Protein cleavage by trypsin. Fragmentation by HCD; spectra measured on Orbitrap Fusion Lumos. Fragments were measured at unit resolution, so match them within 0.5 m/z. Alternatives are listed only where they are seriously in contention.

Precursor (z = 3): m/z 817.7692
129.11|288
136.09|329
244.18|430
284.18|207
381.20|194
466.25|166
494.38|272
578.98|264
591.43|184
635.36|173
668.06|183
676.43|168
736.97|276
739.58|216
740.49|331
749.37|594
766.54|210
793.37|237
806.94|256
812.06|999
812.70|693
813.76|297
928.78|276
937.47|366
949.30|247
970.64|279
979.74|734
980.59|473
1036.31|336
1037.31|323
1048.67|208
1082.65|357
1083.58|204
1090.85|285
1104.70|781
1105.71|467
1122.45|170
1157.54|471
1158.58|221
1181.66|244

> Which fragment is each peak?
284.18,y2
1082.65,y9
1181.66,y10
591.43,y10++
979.74,y18++
1036.31,y19++
1104.70,y20++
736.97,y20+++
244.18,b3
381.20,b4
494.38,b5
937.47,b10
1157.54,b12
806.94,b16++
970.64,y18-H2O++
466.25,a5
129.11,a2 or y1-H2O
635.36,b7-NH3 or b13++
676.43,y12++ or b14-H2O++
812.06,prec-H2O+++
136.09,Y immonium
1083.58,y9 isotope
1158.58,b12 isotope

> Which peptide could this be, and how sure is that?
VGSHITGGDIYGIVNENSLIKHK, probability 99%

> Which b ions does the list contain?
b3, b4, b5, b10, b12 and b16.